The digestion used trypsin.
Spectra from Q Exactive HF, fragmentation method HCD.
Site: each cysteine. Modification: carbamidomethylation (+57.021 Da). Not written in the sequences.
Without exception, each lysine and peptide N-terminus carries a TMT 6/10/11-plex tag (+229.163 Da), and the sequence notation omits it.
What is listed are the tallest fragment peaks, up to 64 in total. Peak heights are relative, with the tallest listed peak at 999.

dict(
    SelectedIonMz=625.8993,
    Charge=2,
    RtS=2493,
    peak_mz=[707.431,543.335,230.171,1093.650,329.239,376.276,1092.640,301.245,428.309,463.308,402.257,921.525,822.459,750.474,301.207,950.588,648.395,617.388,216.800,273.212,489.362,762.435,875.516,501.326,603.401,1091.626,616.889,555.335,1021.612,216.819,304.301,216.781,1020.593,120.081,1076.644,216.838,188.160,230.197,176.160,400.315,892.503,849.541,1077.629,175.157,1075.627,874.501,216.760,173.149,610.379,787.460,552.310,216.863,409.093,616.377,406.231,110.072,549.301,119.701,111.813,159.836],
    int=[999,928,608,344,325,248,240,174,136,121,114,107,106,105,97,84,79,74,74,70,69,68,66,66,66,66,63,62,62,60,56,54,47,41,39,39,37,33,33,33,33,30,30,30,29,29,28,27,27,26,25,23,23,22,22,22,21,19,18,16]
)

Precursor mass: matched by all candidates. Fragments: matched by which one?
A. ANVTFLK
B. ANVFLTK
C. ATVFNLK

The answer is ATVFNLK, option C.

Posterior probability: 0.99
Peak labels: y1 376.276, y2 489.362, y3 603.401, y4 750.474, y5 849.541, y6 950.588, b1 301.207, b2 402.257, b3 501.326, b4 648.395, b5 762.435, b6 875.516, a1 273.212, p-18^2+ 616.889, p-17^2+ 617.388, imm F 120.081, intact tag 230.171